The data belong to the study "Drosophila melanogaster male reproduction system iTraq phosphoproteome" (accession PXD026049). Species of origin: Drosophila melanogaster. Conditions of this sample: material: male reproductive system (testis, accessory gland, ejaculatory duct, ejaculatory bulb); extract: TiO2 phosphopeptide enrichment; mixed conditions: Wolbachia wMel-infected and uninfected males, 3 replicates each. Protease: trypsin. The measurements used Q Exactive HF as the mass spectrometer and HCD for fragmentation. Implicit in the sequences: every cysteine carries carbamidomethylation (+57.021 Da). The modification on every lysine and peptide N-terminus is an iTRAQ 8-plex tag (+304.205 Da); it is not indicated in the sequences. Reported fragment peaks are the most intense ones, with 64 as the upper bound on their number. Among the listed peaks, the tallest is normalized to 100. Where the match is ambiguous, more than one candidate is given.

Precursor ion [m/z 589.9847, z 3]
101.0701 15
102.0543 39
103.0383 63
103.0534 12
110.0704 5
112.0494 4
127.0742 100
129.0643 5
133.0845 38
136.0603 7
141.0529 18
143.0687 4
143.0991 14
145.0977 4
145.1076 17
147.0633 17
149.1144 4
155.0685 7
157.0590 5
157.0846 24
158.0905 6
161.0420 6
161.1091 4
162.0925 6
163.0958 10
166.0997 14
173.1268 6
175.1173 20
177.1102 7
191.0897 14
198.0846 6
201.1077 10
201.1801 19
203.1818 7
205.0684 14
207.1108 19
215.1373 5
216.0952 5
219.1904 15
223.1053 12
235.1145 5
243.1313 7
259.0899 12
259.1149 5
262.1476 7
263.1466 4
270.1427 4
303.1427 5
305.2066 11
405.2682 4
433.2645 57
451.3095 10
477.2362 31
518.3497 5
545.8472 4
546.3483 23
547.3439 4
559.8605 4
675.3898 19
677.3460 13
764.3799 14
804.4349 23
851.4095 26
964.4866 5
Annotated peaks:
- y1+, 175.1173
- y2+, 262.1476
- y4+, 477.2362
- y6+, 677.3460
- y7+, 764.3799
- y8+, 851.4095
- y9+, 964.4866
- b1+, 433.2645
- b2+, 546.3483
- b3+, 675.3898
- b4+, 804.4349
- y1-NH3+, 158.0905
- a1+, 405.2682
- a2+, 518.3497
- imm Q, 101.0701
- imm E, 102.0543
- cleaved tag, 305.2066
Possible identities:
- QLEELSSSLSQSR, probability 0.99
Molecular formula: C66[13C]7H126N21[15N]O28
Source protein: Accessory gland protein Acp36DE (Acp36DE, Q9V3R1)
Position in protein: 353-365
Protein's organism: Drosophila melanogaster
Residues whose order the peaks leave open: S8-L9, S10-Q11